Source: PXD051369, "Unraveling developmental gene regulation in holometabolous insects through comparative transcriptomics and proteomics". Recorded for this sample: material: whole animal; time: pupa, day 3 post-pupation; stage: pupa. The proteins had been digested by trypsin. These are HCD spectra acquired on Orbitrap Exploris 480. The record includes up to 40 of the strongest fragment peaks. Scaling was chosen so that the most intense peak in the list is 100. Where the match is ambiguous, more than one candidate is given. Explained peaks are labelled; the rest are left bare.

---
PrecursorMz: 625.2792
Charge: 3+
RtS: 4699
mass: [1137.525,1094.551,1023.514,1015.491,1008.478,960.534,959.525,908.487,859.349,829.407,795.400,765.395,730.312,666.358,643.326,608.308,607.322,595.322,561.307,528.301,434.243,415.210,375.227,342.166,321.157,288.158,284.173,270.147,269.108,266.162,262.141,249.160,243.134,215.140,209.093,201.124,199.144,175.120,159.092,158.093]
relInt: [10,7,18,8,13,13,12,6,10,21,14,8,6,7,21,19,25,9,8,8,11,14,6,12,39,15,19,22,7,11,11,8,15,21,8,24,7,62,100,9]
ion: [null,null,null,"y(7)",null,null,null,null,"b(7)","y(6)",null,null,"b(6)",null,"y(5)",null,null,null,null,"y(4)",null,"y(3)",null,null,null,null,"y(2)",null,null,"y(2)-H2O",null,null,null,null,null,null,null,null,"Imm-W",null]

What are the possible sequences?
NKDENEEWWDLMHK
Certainty: 99%

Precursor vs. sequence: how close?
Calc. m/z 625.2773, error +3.0 ppm.

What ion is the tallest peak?
The ion at m/z 159.092 is Imm-W, corresponding to the immonium ion of tryptophan.